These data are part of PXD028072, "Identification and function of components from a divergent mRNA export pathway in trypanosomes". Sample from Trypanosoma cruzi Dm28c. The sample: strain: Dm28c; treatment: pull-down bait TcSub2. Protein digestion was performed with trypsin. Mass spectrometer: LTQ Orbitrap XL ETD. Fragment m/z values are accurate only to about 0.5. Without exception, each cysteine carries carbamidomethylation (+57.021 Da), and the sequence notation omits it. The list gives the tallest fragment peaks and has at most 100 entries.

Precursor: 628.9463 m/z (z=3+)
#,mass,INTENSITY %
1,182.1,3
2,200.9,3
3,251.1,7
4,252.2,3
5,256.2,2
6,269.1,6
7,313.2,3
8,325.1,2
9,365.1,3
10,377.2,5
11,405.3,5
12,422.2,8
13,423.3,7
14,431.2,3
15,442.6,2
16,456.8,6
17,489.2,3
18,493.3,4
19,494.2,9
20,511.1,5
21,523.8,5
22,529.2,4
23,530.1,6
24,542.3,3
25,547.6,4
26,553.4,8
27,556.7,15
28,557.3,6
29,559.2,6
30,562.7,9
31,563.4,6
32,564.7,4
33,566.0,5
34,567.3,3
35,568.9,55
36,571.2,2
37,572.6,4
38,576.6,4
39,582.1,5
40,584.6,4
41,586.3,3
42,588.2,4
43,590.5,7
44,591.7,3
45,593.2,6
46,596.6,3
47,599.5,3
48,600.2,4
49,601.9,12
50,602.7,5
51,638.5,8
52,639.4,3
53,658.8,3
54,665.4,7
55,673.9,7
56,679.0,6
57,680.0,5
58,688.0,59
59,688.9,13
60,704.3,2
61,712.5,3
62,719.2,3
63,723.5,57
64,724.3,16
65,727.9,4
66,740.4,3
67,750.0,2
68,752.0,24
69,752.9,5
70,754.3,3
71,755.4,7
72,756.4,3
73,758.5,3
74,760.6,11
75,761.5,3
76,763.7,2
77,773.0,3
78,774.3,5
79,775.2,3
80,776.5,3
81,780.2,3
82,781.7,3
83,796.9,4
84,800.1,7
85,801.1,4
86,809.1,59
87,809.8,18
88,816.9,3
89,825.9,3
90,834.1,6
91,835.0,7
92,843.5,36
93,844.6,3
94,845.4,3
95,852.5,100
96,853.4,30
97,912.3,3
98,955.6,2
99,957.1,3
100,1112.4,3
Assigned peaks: 182.1 y1 | 269.1 y2 | 431.2 b4 | 494.2 y5-NH3 | 511.1 y5 | 556.7 b10(2+) | 559.2 b5 | 562.7 y15(3+) or b16-H2O(3+) | 568.9 b16(3+) | 638.5 b11(2+) | 688.0 b12(2+) | 723.5 b13(2+) | 752.0 b14(2+) | 809.1 b15(2+) | 852.5 b16(2+) | 912.3 b8 | 1112.4 b10
Suggested sequence: AEDDKESHSLYVAGNSY
ID confidence: confident, 99%
Calculated monoisotopic mass: 1883.8174 Da
Precursor error: -0.1 ppm
Matched intensity: 49%
Bond coverage: 10 of 16
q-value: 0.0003
Order not fixed by the main ion series: A1-D4, E6-H8, S9-L10